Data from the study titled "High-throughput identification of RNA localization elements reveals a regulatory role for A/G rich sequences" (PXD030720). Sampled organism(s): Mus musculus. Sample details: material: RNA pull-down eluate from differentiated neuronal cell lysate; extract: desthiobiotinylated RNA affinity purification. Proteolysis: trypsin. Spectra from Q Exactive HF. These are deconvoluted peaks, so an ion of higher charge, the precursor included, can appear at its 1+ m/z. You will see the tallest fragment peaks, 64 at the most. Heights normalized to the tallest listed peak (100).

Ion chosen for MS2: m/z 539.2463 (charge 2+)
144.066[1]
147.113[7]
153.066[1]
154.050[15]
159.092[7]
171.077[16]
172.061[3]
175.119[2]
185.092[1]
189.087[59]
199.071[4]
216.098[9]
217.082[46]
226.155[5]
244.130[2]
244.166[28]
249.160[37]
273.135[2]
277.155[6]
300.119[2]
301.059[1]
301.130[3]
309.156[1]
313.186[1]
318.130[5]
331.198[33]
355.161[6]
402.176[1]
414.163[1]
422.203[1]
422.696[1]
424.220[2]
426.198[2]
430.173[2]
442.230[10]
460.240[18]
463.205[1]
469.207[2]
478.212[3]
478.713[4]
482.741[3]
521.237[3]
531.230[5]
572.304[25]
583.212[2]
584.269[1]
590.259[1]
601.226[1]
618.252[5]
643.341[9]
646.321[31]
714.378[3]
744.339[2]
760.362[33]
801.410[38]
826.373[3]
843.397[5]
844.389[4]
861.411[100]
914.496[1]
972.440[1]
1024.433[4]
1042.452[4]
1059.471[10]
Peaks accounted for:
| m/z | ion |
|---|---|
| 147.113 | y1 |
| 159.092 | imm. W |
| 185.092 | int SP |
| 189.087 | a2 |
| 199.071 | b2-H2O |
| 216.098 | int TN |
| 217.082 | b2 |
| 226.155 | y2-H2O |
| 244.166 | y2 |
| 273.135 | int NW-CO |
| 300.119 | b3-H2O |
| 301.130 | int NW |
| 313.186 | y3-H2O |
| 318.130 | b3 |
| 331.198 | y3 |
| 402.176 | int TNW |
| 414.163 | b4-H2O |
| 422.203 | y7-H2O(2+) |
| 422.696 | y7-NH3(2+) |
| 430.173 | int NWE |
| 442.230 | y4-H2O |
| 460.240 | y4 |
| 590.259 | a5 |
| 601.226 | b5-NH3 |
| 618.252 | b5 |
| 646.321 | y5 |
| 760.362 | y6 |
| 843.397 | y7-H2O |
| 844.389 | y7-NH3 |
| 861.411 | y7 |
| 972.440 | y8-H2O |
Assignment: SETNWESPK
P(correct): 0.99
Mods: none | Chemical formula: C46H68N12O18 | Mass error: +0.6 ppm | Cleavages seen: 7 of 8 | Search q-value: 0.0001 | From protein: Protein LYRIC (Mtdh, Q80WJ7) | Location: 559-567 | Organism: Mus musculus | Residues whose order the peaks leave open: S1-E2